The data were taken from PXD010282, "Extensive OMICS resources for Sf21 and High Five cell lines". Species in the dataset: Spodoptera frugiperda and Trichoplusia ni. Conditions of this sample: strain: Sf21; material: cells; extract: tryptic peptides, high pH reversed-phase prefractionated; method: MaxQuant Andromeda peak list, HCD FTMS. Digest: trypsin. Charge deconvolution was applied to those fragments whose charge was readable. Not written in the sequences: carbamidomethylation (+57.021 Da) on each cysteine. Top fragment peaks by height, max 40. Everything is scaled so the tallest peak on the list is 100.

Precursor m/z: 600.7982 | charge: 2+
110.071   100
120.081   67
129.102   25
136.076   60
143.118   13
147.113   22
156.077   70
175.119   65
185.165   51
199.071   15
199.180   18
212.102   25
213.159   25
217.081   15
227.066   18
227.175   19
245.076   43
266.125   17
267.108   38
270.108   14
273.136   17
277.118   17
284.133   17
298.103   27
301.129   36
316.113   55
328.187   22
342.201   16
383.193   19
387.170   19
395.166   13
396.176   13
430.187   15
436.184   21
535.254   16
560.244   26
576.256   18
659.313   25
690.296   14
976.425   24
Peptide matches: {"EDALIVFEQH": 0.99}
Modified residues: none
Formula: C54H81N13O18
Cleavages seen: 6 of 9
Peptide ends: one end was not made by the enzyme
Stretches of unproven order: E1-D2, F7-E8
Annotated peaks:
110.071   100 <imm H>
120.081   67 <imm F>
129.102   25 <unknown>
136.076   60 <unknown>
143.118   13 <unknown>
147.113   22 <unknown>
156.077   70 <y(1)>
175.119   65 <unknown>
185.165   51 <int. IV-CO>
199.071   15 <unknown>
199.180   18 <int. LI-CO>
212.102   25 <unknown>
213.159   25 <int. IV>
217.081   15 <a(2)>
227.066   18 <b(2)-H2O>
227.175   19 <int. LI>
245.076   43 <b(2)>
266.125   17 <y(2)-H2O>
267.108   38 <y(2)-NH3>
270.108   14 <unknown>
273.136   17 <unknown>
277.118   17 <int. FE>
284.133   17 <y(2)>
298.103   27 <b(3)-H2O>
301.129   36 <unknown>
316.113   55 <b(3)>
328.187   22 <unknown>
342.201   16 <unknown>
383.193   19 <unknown>
387.170   19 <unknown>
395.166   13 <y(3)-H2O>
396.176   13 <unknown>
430.187   15 <unknown>
436.184   21 <unknown>
535.254   16 <unknown>
560.244   26 <y(4)>
576.256   18 <unknown>
659.313   25 <y(5)>
690.296   14 <unknown>
976.425   24 <unknown>